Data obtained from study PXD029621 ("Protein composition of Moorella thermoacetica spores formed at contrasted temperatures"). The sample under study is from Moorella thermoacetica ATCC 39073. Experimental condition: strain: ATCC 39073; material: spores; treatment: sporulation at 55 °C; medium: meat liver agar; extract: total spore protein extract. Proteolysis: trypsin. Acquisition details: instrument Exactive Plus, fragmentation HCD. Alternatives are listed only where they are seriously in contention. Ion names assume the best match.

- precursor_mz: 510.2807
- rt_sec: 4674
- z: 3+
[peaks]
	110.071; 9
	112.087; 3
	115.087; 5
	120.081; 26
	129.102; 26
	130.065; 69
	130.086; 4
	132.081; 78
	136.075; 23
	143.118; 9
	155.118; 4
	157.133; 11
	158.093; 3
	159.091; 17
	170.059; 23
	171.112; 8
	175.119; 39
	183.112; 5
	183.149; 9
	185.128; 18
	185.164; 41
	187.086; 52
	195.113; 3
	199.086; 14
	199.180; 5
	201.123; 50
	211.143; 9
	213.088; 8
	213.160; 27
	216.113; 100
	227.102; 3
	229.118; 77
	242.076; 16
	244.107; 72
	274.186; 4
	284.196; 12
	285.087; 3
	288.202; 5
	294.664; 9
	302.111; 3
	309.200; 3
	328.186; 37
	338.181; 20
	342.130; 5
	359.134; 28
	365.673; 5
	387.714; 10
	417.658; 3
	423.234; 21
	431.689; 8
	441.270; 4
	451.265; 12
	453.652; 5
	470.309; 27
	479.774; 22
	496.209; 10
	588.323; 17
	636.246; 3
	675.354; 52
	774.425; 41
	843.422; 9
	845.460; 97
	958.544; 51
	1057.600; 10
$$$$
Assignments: 110.071 -> immonium H; 112.087 -> immonium R-NH3; 136.075 -> immonium Y; 143.118 -> int(AV-CO); 157.133 -> int(IA-CO); 158.093 -> y1-NH3; 159.091 -> immonium W; 171.112 -> int(AV); 175.119 -> y1; 185.128 -> int(IA); 185.164 -> int(LV-CO); 201.123 -> int(DL-CO); 213.160 -> int(LV); 216.113 -> a2; 229.118 -> int(DL); 244.107 -> b2; 284.196 -> int(VIA); 288.202 -> y2; 294.664 -> y4(2+); 302.111 -> int(WD); 328.186 -> int(DLV); 338.181 -> y5(2+); 359.134 -> b3; 387.714 -> y6(2+); 423.234 -> y7(2+); 441.270 -> int(DLVI); 451.265 -> y3; 479.774 -> y8(2+); 588.323 -> y4; 675.354 -> y5; 774.425 -> y6; 845.460 -> y7; 958.544 -> y8
Top hit: GWDLVIAVSHYIR, 0.99
Modifications: none; Formula: C72H109N19O18; Calculated mass: 1527.8198 Da; Error: +0.3 ppm; Bonds covered: 10 of 12; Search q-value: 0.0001; Residues whose order the peaks leave open: G1-W2, L4-V5